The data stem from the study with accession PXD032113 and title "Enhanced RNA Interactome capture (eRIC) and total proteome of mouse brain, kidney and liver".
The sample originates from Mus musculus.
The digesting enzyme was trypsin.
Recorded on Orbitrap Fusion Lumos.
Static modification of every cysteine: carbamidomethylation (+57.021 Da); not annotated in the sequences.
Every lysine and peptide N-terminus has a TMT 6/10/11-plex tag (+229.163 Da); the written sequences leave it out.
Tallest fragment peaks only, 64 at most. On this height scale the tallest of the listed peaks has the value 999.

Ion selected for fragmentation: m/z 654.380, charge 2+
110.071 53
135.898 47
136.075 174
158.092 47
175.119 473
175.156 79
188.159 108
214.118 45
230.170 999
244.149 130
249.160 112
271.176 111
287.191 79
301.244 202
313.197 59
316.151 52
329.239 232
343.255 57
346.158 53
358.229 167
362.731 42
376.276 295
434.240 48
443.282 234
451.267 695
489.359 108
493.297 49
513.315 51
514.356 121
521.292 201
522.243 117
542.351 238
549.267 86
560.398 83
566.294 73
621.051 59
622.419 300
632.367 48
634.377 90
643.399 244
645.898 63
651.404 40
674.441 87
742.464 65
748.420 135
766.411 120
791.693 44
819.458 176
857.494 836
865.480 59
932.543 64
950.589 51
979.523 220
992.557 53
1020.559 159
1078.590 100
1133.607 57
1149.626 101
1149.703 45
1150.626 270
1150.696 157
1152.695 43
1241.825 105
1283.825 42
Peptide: VNVTVDYIR
Confidence: near certain, 99%
Mods: only the fixed ones
Elemental formula: C56[13C]4H99N14[15N]O17
Bond coverage: 8 of 8
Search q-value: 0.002
Source protein: Staphylococcal nuclease domain-containing protein 1 (Snd1, Q78PY7)
Position in protein: 415-423
Taxon: Mus musculus
Observed mass: 1306.745 Da
Residues the ladder does not order: none
Matched peaks:
| m/z | ion |
|---|---|
| 175.119 | y1 +R |
| 451.267 | y3 +YI |
| 566.294 | y4 +D |
| 766.411 | y6 +TV |
| 865.480 | y7 +V |
| 979.523 | y8 +N |
| 329.239 | b1 +V |
| 443.282 | b2 +N |
| 542.351 | b3 +V |
| 643.399 | b4 +T |
| 742.464 | b5 +V |
| 857.494 | b6 +D |
| 1020.559 | b7 +Y |
| 158.092 | y1-NH3 |
| 271.176 | y2-NH3 |
| 434.240 | y3-NH3 |
| 549.267 | y4-NH3 |
| 301.244 | a1 |
| 514.356 | a3 |
| 992.557 | a7 |
| 214.118 | internal NV |
| 316.151 | internal TVD |
| 136.075 | imm(Y) |
| 230.170 | tag ion |